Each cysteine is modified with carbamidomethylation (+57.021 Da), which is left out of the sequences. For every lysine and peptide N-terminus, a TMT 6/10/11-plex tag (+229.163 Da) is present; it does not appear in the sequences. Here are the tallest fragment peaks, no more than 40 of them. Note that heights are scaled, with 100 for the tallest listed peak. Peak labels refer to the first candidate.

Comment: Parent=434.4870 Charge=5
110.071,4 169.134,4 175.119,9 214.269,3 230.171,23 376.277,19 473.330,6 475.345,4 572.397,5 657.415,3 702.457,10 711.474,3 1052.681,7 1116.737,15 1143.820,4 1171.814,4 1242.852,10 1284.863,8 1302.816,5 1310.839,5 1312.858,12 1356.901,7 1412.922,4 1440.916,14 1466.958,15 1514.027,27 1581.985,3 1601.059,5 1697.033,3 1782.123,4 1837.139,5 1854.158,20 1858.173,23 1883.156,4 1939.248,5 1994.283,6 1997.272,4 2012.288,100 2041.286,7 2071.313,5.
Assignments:
- 175.119: y1 +R
- 1052.681: y7
- 1466.958: y9 +GK
- 1581.985: y10 +D
- 702.457: b2 +KD
- 1116.737: b4 +GK
- 1312.858: b6 +PV
- 1440.916: b7 +Q
- 1994.283: b10 +PVK
- 711.474: y4-NH3
- 1284.863: a6
- 1412.922: a7
- 230.171: cleaved tag
Candidates:
1. KDGKPVQPVKR, probability 0.99
Modified residues: only the fixed ones
Chemical formula: C87[13C]16H178N22[15N]4O23
Theoretical neutral mass: 2167.3976 Da
Mass error: +0.5 ppm
Cleavages seen: 6 of 10
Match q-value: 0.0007
Protein: Zinc finger matrin-type protein 2 (ZMAT2, Q96NC0)
Location: 36-46
Taxon: Homo sapiens

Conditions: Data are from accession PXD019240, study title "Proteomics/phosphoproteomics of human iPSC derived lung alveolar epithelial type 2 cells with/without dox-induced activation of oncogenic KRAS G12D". The material is from Homo sapiens. The sample: strain: iPSC line with NKX2-1 GFP and SFTPC tdTomato reporters; material: iPSC-derived alveolar epithelial type 2 cells; genotype: doxycycline-inducible KRAS G12D in AAVS1; extract: whole proteome; tmt mix: doxycycline vs vehicle. Peptides were generated by digestion with trypsin. The mass spectrometer was Q Exactive HF-X. Fragment peaks have been charge-reduced to 1+ wherever their charge could be determined.